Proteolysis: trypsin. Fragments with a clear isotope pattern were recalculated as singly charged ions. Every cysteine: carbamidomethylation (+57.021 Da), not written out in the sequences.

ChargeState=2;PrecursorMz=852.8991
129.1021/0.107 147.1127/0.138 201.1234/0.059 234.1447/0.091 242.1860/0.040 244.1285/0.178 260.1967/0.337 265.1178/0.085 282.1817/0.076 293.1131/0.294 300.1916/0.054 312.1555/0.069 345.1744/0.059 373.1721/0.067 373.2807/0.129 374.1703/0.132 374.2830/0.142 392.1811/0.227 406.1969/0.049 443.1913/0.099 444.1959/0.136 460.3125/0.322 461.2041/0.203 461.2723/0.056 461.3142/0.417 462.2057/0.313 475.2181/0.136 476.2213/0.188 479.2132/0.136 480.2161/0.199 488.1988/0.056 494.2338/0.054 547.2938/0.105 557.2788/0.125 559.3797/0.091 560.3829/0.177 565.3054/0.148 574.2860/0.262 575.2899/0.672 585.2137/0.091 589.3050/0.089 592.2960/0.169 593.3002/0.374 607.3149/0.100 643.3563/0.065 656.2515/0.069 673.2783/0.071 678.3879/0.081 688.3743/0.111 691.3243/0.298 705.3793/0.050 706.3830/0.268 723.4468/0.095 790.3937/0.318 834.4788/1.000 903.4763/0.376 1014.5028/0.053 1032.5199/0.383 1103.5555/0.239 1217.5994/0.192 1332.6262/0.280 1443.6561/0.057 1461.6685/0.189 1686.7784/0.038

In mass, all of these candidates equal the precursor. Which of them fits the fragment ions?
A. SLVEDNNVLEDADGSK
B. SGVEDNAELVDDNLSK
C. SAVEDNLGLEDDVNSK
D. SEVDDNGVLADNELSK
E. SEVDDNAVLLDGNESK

B, SGVEDNAELVDDNLSK.

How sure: 0.99
Assigned peaks: 129.10 (y1-H2O), 147.11 (y1), 234.14 (y2), 244.13 (b3), 345.17 (a4), 373.17 (b4), 461.27 (y4), 488.20 (b5), 585.21 (b6-NH3), 656.25 (b7-NH3), 673.28 (b7), 691.32 (y6), 790.39 (y7), 903.48 (y8), 1014.50 (y9-H2O), 1032.52 (y9), 1103.56 (y10), 1217.60 (y11), 1332.63 (y12), 1443.66 (y13-H2O), 1461.67 (y13)